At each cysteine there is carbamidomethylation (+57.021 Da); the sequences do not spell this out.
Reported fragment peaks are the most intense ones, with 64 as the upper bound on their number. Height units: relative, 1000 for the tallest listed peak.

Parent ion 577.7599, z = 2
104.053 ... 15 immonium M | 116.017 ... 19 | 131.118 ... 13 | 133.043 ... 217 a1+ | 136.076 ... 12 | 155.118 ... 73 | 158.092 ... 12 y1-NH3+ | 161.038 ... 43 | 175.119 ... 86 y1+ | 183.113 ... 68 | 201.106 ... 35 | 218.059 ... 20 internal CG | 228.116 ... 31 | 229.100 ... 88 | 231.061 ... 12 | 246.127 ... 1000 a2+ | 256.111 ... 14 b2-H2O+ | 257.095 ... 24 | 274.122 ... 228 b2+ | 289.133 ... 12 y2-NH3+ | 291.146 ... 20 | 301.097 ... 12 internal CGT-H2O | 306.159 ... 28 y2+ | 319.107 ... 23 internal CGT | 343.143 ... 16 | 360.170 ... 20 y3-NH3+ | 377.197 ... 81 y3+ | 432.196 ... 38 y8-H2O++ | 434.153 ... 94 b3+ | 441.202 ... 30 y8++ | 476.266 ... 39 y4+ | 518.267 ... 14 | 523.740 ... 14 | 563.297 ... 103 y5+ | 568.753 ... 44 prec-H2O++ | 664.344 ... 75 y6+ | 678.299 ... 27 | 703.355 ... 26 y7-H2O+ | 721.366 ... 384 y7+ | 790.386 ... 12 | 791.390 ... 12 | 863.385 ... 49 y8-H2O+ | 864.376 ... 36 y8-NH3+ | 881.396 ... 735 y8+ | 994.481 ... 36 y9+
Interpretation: CLCGTSVAMR
ID confidence: 99%
Other candidates: n/a
Mods: only the fixed ones | Calculated mass: 1153.5042 Da | Precursor error: +0.9 ppm | Explained intensity: 87% | Observed mass: 1153.505 Da

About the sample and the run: The sample was sourced from Homo sapiens. The peptide ions were fragmented by HCD.